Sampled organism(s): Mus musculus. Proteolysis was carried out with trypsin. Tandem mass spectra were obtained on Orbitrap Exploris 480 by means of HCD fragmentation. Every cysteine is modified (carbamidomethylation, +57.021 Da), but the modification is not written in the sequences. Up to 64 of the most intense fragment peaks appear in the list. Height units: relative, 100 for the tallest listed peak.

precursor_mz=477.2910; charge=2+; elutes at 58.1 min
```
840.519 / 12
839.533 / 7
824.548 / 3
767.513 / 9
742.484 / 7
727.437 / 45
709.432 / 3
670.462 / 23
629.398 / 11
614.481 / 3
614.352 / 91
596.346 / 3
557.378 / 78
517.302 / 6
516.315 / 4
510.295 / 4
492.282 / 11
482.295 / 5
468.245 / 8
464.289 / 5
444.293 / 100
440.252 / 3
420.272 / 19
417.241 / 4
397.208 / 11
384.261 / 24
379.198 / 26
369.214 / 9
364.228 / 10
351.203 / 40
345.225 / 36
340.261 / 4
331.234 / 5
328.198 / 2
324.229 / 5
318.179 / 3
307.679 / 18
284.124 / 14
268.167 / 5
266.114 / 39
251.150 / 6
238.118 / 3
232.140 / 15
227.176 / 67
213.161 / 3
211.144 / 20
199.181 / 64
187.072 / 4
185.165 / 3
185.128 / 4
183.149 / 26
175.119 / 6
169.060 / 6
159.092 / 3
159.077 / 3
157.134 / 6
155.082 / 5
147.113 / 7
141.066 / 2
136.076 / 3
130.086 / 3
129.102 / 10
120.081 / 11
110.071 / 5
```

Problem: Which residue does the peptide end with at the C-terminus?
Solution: R (arginine).

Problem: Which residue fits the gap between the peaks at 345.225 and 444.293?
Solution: The residue mass of valine (V) is 99.068, which matches the gap of 99.068.

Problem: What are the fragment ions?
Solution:
y1+: 175.119
y2+: 232.140
y3+: 345.225
y4+: 444.293
y5+: 557.378
y6+: 670.462
y7+: 767.513
y7++: 384.261
b2+: 187.072
b3+: 284.124
b4+: 397.208
b5+: 510.295
y3-NH3+: 328.198
b2-H2O+: 169.060
b3-H2O+: 266.114
b4-H2O+: 379.198
b5-H2O+: 492.282
a2+: 159.077
a4+: 369.214
a5+: 482.295
internal GP: 155.082
internal PL-CO: 183.149
internal LV-CO: 185.165
internal LL-CO: 199.181
internal PL: 211.144
internal LV: 213.161
internal LL: 227.176
internal GPL: 268.167
internal PLL: 324.229

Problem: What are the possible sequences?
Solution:
  EGPLLVLGR - probable, 90%

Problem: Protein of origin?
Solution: Peptidyl-glycine alpha-amidating monooxygenase (Pam, P97467), residues 614 to 622.

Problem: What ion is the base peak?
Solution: For m/z 444.293, the assignment is y4+: the last 4 residues (VLGR), charge 1+.

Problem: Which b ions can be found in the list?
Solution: b2, b3, b4 and b5.